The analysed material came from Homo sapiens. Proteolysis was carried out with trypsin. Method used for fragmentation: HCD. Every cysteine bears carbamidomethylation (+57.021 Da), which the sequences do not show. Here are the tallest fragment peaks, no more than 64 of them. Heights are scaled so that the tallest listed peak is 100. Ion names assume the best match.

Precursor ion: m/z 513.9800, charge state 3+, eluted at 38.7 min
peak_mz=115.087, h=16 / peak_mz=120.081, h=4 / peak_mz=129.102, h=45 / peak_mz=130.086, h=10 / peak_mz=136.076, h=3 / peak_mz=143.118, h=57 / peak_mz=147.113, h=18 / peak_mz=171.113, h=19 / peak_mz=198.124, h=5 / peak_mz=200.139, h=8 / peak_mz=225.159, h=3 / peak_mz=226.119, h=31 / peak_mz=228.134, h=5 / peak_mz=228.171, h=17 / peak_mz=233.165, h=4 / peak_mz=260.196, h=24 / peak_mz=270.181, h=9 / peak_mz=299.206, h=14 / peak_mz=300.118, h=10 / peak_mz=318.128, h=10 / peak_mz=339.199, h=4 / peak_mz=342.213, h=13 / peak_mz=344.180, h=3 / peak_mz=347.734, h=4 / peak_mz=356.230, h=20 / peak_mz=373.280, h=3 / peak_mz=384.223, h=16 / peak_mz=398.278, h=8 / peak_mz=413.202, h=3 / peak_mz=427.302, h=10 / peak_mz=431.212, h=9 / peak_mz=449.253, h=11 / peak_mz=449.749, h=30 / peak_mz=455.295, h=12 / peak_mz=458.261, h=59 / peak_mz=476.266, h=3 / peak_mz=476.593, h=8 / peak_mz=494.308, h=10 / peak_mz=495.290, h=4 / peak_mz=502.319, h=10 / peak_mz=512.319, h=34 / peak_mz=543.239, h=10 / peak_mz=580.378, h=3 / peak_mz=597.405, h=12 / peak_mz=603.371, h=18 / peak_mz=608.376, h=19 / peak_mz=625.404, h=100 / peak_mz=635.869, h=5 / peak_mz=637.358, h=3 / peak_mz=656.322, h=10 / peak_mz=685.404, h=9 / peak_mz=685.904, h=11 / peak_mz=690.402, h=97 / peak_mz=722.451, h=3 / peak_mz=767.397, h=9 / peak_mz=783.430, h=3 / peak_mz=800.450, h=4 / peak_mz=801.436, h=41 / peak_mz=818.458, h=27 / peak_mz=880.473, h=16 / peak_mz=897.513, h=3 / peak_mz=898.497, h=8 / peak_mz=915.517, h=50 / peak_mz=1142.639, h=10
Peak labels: y1 at 147.113 | y2 at 260.196 | y3 at 373.280 | y4 at 502.319 | y5 at 603.371 | y6 at 690.402 | y7 at 818.458 | y8 at 915.517 | y8++ at 458.261 | y10 at 1142.639 | y11++ at 635.869 | y12++ at 685.404 | b2 at 171.113 | b3 at 270.181 | b4 at 398.278 | b5 at 512.319 | b6 at 625.404 | b7 at 722.451 | y1-H2O at 129.102 | y1-NH3 at 130.086 | y7-H2O at 800.450 | y7-NH3 at 801.436 | y8-H2O at 897.513 | y8-H2O++ at 449.253 | y8-NH3++ at 449.749 | b5-H2O at 494.308 | b5-NH3 at 495.290 | b6-NH3 at 608.376 | a2 at 143.118 | a6 at 597.405 | int. PQ-CO at 198.124 | int. NI-CO at 200.139 | int. PQ at 226.119 | int. NI at 228.134 | int. VK at 228.171 | int. STE-H2O at 300.118 | int. STE at 318.128 | int. IPQ at 339.199 | int. VKN at 342.213 | int. TEI at 344.180 | int. KNI at 356.230 | int. STEI at 431.212 | int. LVKN at 455.295 | int. PQSTE at 543.239 | int. PQSTEI at 656.322 | y12++ isotope at 685.904
Sequence: GLVKNIPQSTEILK (prob. 90%)
Chemical formula: C69H122N18O21
Theoretical neutral mass: 1538.9032 Da
Error: +9.7 ppm
Intensity explained: 88%
Protein: Proteasome assembly chaperone 1 (PSMG1, O95456)
Protein's organism: Homo sapiens
Precursor neutral mass: 1538.918 Da
Residues whose order the peaks leave open: G1-L2